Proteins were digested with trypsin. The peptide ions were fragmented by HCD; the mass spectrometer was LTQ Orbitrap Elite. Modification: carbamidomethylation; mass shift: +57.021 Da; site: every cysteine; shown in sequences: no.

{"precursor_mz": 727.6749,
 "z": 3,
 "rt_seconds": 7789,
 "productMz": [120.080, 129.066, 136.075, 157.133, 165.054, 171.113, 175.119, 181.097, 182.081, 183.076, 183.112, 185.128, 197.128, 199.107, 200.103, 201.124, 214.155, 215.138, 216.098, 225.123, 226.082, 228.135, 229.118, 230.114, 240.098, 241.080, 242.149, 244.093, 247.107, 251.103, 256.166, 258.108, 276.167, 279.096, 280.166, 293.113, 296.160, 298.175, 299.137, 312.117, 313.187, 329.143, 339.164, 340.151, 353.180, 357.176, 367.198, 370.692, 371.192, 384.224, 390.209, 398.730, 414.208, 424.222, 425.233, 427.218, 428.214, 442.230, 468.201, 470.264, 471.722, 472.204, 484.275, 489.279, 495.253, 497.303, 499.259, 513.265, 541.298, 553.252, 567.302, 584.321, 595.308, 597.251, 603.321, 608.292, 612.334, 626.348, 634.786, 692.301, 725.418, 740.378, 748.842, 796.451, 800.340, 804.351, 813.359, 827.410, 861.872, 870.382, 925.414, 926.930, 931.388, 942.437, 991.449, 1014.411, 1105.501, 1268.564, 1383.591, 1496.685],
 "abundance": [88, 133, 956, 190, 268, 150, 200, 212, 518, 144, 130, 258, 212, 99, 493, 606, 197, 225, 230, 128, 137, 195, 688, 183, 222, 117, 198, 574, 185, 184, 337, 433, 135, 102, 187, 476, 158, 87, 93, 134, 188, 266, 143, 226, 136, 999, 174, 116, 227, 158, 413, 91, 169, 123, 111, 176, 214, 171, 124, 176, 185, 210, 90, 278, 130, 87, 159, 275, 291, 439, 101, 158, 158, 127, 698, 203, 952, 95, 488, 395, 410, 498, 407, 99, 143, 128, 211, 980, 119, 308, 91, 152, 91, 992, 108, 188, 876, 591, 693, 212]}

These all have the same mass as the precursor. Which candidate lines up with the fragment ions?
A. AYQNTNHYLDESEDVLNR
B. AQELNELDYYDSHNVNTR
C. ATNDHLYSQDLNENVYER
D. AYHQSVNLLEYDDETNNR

B
Match counts for b and y ions: 4 for A, 26 for B, 1 for C and 2 for D.

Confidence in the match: fairly high
Ions assigned: 357.176 ELN internal; 942.437 y8; 827.410 y7; 136.075 imm Y; 1105.501 y9; 603.321 y5; 1383.591 y11; 229.118 LD internal; 201.124 LD-CO internal; 1268.564 y10; 244.093 NE internal; 740.378 y6; 200.103 b2; 634.786 y10(2+); 553.252 y9(2+); 258.108 QE internal; 390.209 y3; 748.842 y12(2+); 692.301 y11(2+); 870.382 y14(2+); 489.279 y4; 329.143 b3; 216.098 NT internal; 371.192 QEL internal; 240.098 QE-H2O internal; 1496.685 y12; 813.359 y13(2+); 472.204 NELD internal; 175.119 y1; 228.135 LN internal; 471.722 y8(2+); 251.103 DY-CO internal; 230.114 QE-CO internal; 442.230 b4; 414.208 y7(2+); 926.930 y15(2+); 183.076 b2-NH3; 339.164 ELN-H2O internal; 226.082 NE-H2O internal; 353.180 QEL-H2O internal; 276.167 y2; 312.117 b3-NH3; 804.351 y13-H2O(2+); 424.222 b4-H2O; 861.872 y14-NH3(2+); 370.692 y6(2+); 991.449 y16(2+); 279.096 DY internal; 925.414 y8-NH3